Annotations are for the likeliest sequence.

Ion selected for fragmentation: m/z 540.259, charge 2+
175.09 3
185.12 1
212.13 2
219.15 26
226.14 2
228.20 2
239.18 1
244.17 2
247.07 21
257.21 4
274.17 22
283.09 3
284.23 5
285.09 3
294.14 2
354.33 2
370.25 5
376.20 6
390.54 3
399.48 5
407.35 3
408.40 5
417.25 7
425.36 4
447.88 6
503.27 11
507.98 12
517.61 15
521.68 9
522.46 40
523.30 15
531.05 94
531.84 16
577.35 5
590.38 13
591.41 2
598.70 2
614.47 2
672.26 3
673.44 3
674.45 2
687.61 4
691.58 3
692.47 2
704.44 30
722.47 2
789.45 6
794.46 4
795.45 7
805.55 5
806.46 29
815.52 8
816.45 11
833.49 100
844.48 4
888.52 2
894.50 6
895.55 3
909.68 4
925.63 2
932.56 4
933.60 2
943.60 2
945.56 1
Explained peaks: y1 +R at 175.09 | y2 +V at 274.17 | y4 +ND at 503.27 | y5 +S at 590.38 | y6 +N at 704.44 | y7 +E at 833.49 | y7(2+) at 417.25 | y8 +V at 932.56 | b2 +FV at 247.07 | b3 +E at 376.20 | b5 +NS at 577.35 | b7 +ND at 806.46 | y2-NH3 at 257.21 | y7-H2O at 815.52 | y7-NH3 at 816.45 | b7-NH3 at 789.45 | b8-NH3 at 888.52 | a2 at 219.15 | precursor-H2O(2+) at 531.05 | y5 iso1 at 591.41 | y8 iso1 at 933.60
Leading candidate: FVENSNDVR
Confidence: 0.99
Monoisotopic mass: 1078.5043 Da
Intensity explained: 64%
From protein: Uncharacterized protein (NWMN_0526, A0A0H3K768)
Protein positions: 93-101

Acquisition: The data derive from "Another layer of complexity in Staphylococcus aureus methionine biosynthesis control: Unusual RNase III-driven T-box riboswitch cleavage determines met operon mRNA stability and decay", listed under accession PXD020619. The sample analysed here came from Staphylococcus aureus subsp. aureus str. Newman. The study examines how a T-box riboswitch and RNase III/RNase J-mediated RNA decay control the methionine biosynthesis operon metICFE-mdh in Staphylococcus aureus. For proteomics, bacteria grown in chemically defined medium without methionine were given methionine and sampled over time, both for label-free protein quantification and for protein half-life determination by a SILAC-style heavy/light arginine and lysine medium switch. Experimental condition: strain: Newman; material: cells; medium: chemically defined medium without methionine; treatment: methionine addition after methionine deprivation; dose: 10 mM methionine. The digest was prepared with trypsin. MS2 resolution: low (0.5 m/z tolerance).